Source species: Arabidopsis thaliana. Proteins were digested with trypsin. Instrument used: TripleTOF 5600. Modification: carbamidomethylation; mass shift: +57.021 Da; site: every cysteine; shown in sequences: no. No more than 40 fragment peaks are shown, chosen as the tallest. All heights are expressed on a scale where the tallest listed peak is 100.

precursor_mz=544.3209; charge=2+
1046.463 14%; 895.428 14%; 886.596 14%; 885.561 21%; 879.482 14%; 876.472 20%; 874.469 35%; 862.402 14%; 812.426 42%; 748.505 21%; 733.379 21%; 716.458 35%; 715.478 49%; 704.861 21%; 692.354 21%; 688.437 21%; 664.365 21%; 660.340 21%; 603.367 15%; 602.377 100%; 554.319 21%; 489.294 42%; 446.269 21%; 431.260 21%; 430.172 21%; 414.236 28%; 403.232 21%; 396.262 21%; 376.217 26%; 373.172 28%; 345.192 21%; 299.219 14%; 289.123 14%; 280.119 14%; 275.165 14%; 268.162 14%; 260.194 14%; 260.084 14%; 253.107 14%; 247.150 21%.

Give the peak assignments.
y3 +AGK = 275.165, y4 +T = 376.217, y5 +L = 489.294, y6 +I = 602.377, y7 +L = 715.478, y9 +GL = 885.561, b3 +DSG = 260.084, b4 +L = 373.172

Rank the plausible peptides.
DSGLLILTAGK
Estimated confidence: 99%

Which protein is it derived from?
Acetylornithine aminotransferase, chloroplastic/mitochondrial (WIN1, Q9M8M7), residues 415 to 425 (not unique: other genes encoding it, 3).

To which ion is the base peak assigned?
That peak, m/z 602.377, is y6: the last 6 residues (ILTAGK), charge 1+.

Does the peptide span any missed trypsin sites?
No missed sites.